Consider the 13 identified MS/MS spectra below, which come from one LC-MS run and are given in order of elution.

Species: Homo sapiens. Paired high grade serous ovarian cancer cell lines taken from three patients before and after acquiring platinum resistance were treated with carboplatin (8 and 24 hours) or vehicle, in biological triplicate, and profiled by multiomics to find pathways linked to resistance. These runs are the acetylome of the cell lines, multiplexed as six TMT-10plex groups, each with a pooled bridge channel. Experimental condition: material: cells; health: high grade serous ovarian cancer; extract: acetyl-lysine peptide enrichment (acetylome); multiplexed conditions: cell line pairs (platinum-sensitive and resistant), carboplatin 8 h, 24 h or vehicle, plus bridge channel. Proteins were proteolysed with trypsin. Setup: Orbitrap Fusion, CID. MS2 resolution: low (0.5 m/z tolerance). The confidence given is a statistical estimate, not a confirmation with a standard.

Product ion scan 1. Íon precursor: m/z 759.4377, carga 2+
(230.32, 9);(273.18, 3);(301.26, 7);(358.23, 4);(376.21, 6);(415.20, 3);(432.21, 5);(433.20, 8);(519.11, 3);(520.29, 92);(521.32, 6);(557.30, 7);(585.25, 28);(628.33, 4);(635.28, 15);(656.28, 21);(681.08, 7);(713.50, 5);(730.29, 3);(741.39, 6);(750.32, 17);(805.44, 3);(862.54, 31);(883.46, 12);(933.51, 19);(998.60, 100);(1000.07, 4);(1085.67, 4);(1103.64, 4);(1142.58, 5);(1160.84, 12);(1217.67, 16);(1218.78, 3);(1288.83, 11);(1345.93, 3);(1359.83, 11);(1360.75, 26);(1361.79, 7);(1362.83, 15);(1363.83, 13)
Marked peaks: 376.21 y1 +K(tmt); 433.20 y2 +G; 520.29 y3 +S; 635.28 y4 +D; 805.44 y5 +K(ac); 862.54 y6 +G; 432.21 y6++; 933.51 y7 +A; 585.25 b4; 656.28 b5 +A; 713.50 b6 +G; 883.46 b7 +K(ac); 998.60 b8 +D; 1085.67 b9 +S; 1142.58 b10 +G; 358.23 y1-H2O; 415.20 y2-H2O; 557.30 a4; 628.33 a5; 750.32 parent-H2O++; 521.32 y3 13C
Candidates:
1. (ac)-AGGK(tmt)AGK(ac)DSGK(tmt), 99%
Modified residues: acetylation on the N-terminus, a TMT 6/10/11-plex tag on K4, acetylation on K7 and a TMT 6/10/11-plex tag on K11 | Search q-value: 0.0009 | Measured neutral mass: 1516.861 Da

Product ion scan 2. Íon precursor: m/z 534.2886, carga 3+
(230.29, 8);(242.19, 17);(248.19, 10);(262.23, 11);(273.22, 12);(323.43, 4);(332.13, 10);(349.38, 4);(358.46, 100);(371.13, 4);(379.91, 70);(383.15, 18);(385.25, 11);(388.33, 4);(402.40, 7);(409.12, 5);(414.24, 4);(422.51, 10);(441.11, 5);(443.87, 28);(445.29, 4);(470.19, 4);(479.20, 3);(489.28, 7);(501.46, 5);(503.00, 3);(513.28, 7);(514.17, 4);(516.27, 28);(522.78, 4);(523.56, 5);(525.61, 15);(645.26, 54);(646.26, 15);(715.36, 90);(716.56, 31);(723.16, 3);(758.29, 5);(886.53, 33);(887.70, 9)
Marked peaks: 489.28 y4; 715.36 y6 +PE; 358.46 y6++; 422.51 y7++ +Q; 445.29 b2 +(tmt)-NT; 516.27 b3 +A; 645.26 b4 +E; 758.29 b5 +L; 379.91 b5++; 886.53 b6 +Q; 443.87 b6++; 385.25 y3-NH3; 646.26 b4 13C; 887.70 b6 13C
Candidates:
1. (tmt)-NTAELQPESGK(ac)R, 99%
Modified residues: a TMT 6/10/11-plex tag on the N-terminus and acetylation on K11 | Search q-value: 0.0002 | Measured neutral mass: 1599.844 Da

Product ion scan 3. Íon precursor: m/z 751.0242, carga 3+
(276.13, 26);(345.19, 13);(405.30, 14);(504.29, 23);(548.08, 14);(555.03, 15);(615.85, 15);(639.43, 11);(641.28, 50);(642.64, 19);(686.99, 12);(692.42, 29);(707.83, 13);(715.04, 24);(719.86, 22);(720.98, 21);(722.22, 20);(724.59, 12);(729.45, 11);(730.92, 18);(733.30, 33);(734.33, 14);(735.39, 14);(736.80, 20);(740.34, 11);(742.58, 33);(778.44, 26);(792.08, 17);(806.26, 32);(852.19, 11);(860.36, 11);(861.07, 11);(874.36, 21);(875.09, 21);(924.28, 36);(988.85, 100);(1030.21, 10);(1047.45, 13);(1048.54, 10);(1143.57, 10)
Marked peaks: 276.13 y2 +TR; 405.30 y3 +E; 504.29 y4 +V; 641.28 y5 +H; 778.44 y6 +H; 555.03 y8++ +C(cam)K(ac); 639.43 b3 +(tmt)-FVY; 740.34 b4 +T; 1143.57 b7 +C(cam)NE; 806.26 b10++ +C(cam)K(ac)H; 874.36 b11++ +H; 924.28 b12++ +V; 988.85 b13++ +E; 1030.21 b14-H2O++
Candidates:
1. (tmt)-FVYTC(cam)NEC(cam)K(ac)HHVETR, 99%
Modified residues: a TMT 6/10/11-plex tag on the N-terminus, carbamidomethylation on C5, carbamidomethylation on C8 and acetylation on K9 | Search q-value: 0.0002 | Measured neutral mass: 2250.051 Da

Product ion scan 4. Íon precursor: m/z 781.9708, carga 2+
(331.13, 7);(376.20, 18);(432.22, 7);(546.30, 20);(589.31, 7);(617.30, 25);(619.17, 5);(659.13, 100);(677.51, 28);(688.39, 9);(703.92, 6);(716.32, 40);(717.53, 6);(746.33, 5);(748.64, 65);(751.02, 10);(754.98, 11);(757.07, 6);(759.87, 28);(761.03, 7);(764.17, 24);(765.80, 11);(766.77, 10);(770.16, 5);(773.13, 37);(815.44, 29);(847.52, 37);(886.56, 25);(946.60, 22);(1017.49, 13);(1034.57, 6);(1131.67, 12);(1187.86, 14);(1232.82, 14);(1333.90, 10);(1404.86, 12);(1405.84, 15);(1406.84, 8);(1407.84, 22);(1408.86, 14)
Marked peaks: 376.20 y1 +K(tmt); 546.30 y2 +K(ac); 677.51 y3 +M; 748.64 y4 +A; 847.52 y5 +V; 946.60 y6 +V; 1131.67 y8 +GQ; 1232.82 y9 +T; 331.13 b1 +(tmt)-T; 432.22 b2 +T; 617.30 b4 +GQ; 716.32 b5 +V; 815.44 b6 +V; 886.56 b7 +A; 1017.49 b8 +M; 1187.86 b9 +K(ac); 589.31 a4; 688.39 a5; 773.13 parent-H2O++
Candidates:
1. (tmt)-TTGQVVAMK(ac)K(tmt), 99%
Modified residues: a TMT 6/10/11-plex tag on the N-terminus, acetylation on K9 and a TMT 6/10/11-plex tag on K10 | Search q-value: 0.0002 | Measured neutral mass: 1561.927 Da

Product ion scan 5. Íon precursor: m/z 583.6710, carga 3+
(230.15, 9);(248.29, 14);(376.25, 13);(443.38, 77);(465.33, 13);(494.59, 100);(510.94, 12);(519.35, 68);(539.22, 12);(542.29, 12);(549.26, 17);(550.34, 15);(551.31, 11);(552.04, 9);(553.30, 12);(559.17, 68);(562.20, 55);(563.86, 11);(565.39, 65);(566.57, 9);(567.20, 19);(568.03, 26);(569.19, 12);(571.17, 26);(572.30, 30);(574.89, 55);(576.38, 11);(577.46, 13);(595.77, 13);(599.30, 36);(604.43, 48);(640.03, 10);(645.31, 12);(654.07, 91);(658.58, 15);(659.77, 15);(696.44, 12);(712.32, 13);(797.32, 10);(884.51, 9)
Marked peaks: 443.38 y4; 542.29 y5 +V; 599.30 y6 +G; 712.32 y7 +L; 696.44 b5; 519.35 b8++ +NGK(ac); 604.43 b10++ +LG; 654.07 b11++ +V
Candidates:
1. (tmt)-AQPAVNGK(ac)LGVPNGR, 90%
Modified residues: a TMT 6/10/11-plex tag on the N-terminus and acetylation on K8 | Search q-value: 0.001 | Measured neutral mass: 1747.991 Da

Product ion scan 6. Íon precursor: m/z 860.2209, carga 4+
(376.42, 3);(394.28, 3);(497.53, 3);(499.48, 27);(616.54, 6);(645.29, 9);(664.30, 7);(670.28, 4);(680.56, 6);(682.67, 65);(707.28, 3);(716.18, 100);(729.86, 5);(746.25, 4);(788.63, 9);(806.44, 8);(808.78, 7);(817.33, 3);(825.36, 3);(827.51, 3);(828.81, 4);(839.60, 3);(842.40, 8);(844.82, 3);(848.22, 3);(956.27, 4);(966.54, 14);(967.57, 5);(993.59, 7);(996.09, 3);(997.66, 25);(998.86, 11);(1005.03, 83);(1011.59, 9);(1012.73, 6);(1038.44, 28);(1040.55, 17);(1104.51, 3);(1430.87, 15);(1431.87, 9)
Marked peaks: 376.42 y1 +K(tmt); 997.66 y7; 499.48 y7++; 682.67 y11++; 956.27 y16++; 1005.03 y17++ +P; 670.28 y17+++; 1040.55 y18++ +A; 1104.51 y19++ +Q; 966.54 b10; 1430.87 b15; 1038.44 b21++; 716.18 y4 or b15++; 967.57 b10 13C; 998.86 y7 13C; 1431.87 b15 13C
Candidates:
1. (tmt)-GPPGGAGEGGPPAQAPPPPQQPPTAPPSGLK(ac)K(tmt), 90%
Modified residues: a TMT 6/10/11-plex tag on the N-terminus, acetylation on K31 and a TMT 6/10/11-plex tag on K32 | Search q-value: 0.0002 | Measured neutral mass: 3436.854 Da

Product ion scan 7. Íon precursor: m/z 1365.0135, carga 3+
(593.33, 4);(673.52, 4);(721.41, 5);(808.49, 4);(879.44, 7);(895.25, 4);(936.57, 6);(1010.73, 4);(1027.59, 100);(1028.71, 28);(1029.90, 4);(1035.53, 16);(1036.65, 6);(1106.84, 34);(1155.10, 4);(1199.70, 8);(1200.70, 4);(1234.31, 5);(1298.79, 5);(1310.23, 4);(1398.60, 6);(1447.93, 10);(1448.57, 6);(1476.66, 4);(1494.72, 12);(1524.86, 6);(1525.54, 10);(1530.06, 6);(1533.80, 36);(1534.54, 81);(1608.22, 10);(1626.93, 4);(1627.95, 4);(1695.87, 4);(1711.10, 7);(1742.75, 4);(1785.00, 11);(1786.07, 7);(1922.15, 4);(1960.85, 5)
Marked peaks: 673.52 y6; 1027.59 y9 +PQE; 1199.70 y11 +GD; 1298.79 y12 +V; 1626.93 y15 +GTK(ac); 1785.00 y17 +GT; 1922.15 y18 +H; 1530.06 y28++; 1608.22 y30++ +GV; 593.33 b3 +(tmt)-SLY; 721.41 b4 +Q; 808.49 b5 +S; 879.44 b6 +A; 936.57 b7 +G; 1035.53 b8 +V; 1106.84 b9 +A; 1695.87 b14; 1155.10 b19++; 1234.31 b21++ +GT; 1398.60 b24++ +GTK(ac); 1447.93 b25++ +V; 1476.66 b26++ +G; 1533.80 b27++ +D; 1010.73 y9-NH3; 1524.86 b27-H2O++; 1028.71 y9 13C; 1036.65 b8 13C; 1200.70 y11 13C; 1627.95 y15 13C; 1786.07 y17 13C
Candidates:
1. (tmt)-SLYQSAGVAPESFEYIEAHGTGTK(ac)VGDPQELNGITR, 90%
Modified residues: a TMT 6/10/11-plex tag on the N-terminus and acetylation on K24 | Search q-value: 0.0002 | Measured neutral mass: 4092.019 Da

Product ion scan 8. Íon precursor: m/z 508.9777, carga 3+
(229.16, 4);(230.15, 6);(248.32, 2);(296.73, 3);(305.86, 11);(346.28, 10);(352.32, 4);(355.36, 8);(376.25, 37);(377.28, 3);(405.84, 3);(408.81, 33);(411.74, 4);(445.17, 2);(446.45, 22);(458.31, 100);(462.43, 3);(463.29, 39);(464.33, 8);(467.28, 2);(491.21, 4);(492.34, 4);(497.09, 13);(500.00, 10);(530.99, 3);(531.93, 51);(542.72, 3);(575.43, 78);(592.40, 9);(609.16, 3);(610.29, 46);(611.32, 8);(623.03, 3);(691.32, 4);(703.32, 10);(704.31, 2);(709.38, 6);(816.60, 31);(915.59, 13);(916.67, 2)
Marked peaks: 376.25 y1 +K(tmt); 463.29 y2 +S; 610.29 y3 +F; 305.86 y3++; 709.38 y4 +V; 355.36 y4++; 411.74 y5++ +L; 462.43 y6++ +T; 703.32 b4; 352.32 b4++; 816.60 b5 +L; 408.81 b5++; 915.59 b6 +V; 458.31 b6++; 531.93 b7++ +F; 575.43 b8++ +S; 446.45 y2-NH3; 592.40 y3-H2O; 346.28 y4-H2O++; 377.28 y1 13C; 464.33 y2 13C; 611.32 y3 13C; 704.31 b4 13C; 916.67 b6 13C
Candidates:
1. (tmt)-MAK(ac)TLVFSK(tmt), 99%
Modified residues: a TMT 6/10/11-plex tag on the N-terminus, acetylation on K3 and a TMT 6/10/11-plex tag on K9 | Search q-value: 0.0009 | Measured neutral mass: 1523.911 Da

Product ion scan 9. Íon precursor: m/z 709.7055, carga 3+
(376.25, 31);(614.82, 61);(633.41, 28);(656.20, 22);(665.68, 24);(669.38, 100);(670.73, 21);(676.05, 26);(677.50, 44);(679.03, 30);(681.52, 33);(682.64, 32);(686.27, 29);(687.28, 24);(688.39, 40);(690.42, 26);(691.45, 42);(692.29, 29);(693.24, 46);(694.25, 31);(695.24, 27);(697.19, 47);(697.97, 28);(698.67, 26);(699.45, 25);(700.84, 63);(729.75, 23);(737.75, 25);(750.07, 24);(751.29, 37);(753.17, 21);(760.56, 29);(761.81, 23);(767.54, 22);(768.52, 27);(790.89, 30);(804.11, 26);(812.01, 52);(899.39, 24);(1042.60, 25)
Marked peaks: 669.38 y5; 768.52 y6 +V; 899.39 y7 +M; 751.29 b5; 1042.60 b7 +YQ; 614.82 b8++ +W; 729.75 b10++ +MV
Candidates:
1. (tmt)-YVTSAYQWMVPFLHR, 90%
Modified residues: a TMT 6/10/11-plex tag on the N-terminus | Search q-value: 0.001 | Measured neutral mass: 2126.095 Da

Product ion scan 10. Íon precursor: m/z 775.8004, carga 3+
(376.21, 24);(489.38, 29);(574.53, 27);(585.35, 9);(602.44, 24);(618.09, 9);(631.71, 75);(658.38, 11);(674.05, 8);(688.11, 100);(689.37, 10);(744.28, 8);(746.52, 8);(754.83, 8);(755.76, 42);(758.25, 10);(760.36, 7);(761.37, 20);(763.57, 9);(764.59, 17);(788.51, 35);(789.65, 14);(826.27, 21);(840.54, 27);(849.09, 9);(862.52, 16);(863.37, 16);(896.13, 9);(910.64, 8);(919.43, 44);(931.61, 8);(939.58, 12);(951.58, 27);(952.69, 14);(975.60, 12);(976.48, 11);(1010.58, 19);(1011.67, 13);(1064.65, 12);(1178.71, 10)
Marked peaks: 376.21 y1 +K(tmt); 489.38 y2 +L; 602.44 y3 +L; 788.51 y4 +W; 951.58 y5 +Y; 1064.65 y6 +L; 1178.71 y7 +N; 658.38 y8++ +H; 585.35 b4; 939.58 b7 +IQI; 1010.58 b8 +A; 574.53 b9++ +H; 631.71 b10++ +N; 688.11 b11++ +L; 919.43 b14++ +YWL; 975.60 b15++ +L; 760.36 b12-H2O++; 789.65 y4 13C; 952.69 y5 13C; 1011.67 b8 13C
Candidates:
1. (tmt)-ALGNIQIAHNLYWLLK(tmt), 99%
Modified residues: a TMT 6/10/11-plex tag on the N-terminus and a TMT 6/10/11-plex tag on K16 | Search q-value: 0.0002 | Measured neutral mass: 2324.379 Da

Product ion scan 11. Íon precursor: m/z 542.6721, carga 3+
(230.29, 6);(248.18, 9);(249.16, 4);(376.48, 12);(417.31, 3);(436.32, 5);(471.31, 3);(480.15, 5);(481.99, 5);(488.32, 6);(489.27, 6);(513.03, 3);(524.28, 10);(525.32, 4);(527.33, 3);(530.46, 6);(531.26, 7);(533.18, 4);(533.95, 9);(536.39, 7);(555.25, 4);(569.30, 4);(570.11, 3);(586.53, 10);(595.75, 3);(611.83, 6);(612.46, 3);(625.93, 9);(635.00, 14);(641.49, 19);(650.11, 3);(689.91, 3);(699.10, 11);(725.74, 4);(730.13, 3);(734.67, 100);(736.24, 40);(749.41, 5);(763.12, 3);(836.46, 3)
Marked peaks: 376.48 y1 +K(tmt); 489.27 y2 +L; 569.30 b8++; 471.31 y2-H2O
Candidates:
1. (tmt)-FVVSSQLFLK(tmt), 90%
Modified residues: a TMT 6/10/11-plex tag on the N-terminus and a TMT 6/10/11-plex tag on K10 | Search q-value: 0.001 | Measured neutral mass: 1624.994 Da

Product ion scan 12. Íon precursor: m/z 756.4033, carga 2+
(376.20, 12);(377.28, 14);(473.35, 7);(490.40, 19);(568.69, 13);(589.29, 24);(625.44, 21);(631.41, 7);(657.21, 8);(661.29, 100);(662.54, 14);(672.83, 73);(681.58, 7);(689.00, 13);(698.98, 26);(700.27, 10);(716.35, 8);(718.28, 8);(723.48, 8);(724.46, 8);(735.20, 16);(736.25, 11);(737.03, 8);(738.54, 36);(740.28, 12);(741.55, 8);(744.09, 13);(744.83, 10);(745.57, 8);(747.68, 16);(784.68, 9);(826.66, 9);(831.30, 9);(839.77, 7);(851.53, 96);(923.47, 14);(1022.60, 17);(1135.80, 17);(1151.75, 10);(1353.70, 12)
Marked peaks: 661.29 y4; 923.47 y6 +FD; 1022.60 y7 +V; 1135.80 y8 +L; 568.69 y8++; 377.28 b1 +(tmt)-F; 490.40 b2 +L; 589.29 b3 +V; 851.53 b5 +FD; 1151.75 b7 +WN; 473.35 b2-NH3; 747.68 parent-H2O++
Candidates:
1. (tmt)-FLVFDWNWR, 99%
Modified residues: a TMT 6/10/11-plex tag on the N-terminus | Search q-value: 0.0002 | Measured neutral mass: 1510.792 Da

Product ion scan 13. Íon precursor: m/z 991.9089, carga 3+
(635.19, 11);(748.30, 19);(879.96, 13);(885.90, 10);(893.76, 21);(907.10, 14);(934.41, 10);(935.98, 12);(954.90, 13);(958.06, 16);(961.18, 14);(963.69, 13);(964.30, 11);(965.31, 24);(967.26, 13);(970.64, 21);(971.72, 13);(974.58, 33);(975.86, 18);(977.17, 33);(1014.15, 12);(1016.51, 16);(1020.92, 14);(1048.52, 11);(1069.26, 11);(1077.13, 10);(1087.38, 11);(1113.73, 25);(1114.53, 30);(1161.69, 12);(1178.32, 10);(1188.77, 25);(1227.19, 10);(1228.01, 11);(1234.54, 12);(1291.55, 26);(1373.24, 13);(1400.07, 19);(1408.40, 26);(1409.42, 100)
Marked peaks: 1188.77 y9; 907.10 y14++; 963.69 y15++ +I; 1020.92 y16++ +N; 1113.73 y17++ +W; 1227.19 y19++ +NI; 635.19 b3 +(tmt)-YQN; 748.30 b4 +I; 934.41 b5 +W; 1048.52 b6 +N; 1161.69 b7 +I; 893.76 b12++; 1234.54 b19++
Candidates:
1. (tmt)-YQNIWNINLQLRPSLITGIMK(tmt), 90%
Modified residues: a TMT 6/10/11-plex tag on the N-terminus and a TMT 6/10/11-plex tag on K21 | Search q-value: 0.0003 | Measured neutral mass: 2972.705 Da